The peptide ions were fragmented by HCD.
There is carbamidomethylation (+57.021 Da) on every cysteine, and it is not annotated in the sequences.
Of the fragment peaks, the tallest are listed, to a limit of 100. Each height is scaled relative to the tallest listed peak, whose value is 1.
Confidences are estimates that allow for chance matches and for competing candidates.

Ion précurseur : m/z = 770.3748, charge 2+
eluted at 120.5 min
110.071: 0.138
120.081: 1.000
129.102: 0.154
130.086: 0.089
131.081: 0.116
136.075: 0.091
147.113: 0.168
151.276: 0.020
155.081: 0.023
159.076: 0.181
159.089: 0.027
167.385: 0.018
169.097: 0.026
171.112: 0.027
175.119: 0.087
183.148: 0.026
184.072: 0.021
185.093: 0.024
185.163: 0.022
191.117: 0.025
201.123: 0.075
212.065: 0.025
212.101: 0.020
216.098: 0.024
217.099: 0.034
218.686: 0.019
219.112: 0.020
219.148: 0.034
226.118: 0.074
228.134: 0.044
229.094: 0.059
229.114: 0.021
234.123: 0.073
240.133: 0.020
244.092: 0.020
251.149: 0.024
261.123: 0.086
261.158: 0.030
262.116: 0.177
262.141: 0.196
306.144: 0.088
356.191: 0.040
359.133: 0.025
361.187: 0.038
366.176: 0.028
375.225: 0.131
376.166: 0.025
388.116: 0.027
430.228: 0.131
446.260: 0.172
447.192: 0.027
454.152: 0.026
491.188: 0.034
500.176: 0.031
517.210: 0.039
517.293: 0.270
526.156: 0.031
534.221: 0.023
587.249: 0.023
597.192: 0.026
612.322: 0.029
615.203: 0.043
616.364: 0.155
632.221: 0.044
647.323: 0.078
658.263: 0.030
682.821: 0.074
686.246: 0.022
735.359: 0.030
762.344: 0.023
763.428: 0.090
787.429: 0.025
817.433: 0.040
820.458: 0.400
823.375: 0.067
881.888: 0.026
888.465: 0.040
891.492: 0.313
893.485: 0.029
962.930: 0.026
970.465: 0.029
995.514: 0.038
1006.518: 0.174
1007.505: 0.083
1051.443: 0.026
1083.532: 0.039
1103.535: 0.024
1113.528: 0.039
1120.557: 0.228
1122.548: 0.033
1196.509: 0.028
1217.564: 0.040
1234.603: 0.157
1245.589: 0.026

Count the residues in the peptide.
Number of residues: 15.

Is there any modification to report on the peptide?
No, nothing to report.

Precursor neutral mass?
First m/z − 1.00728, then × 2: 1538.735 Da.

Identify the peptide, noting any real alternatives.
SAFNNDAGFVAALDK
Match confidence: confident

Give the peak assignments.
120.081: imm(F), 129.102: y1-H2O, 130.086: y1-NH3, 131.081: a2, 147.113: y1, 159.076: b2, 171.112: internal VA, 191.117: internal AF-CO, 219.112: internal AF, 229.094: internal NN, 234.123: internal FN-CO, 244.092: internal DAG, 262.116: internal FN, 262.141: y2, 306.144: b3, 375.225: y3, 446.260: y4, 491.188: internal FNND, 517.210: b5-NH3, 517.293: y5, 534.221: b5, 616.364: y6, 632.221: b6-NH3, 682.821: y13-NH3++, 763.428: y7, 820.458: y8, 891.492: y9, 1006.518: y10, 1103.535: y11-NH3, 1120.557: y11, 1217.564: y12-NH3, 1234.603: y12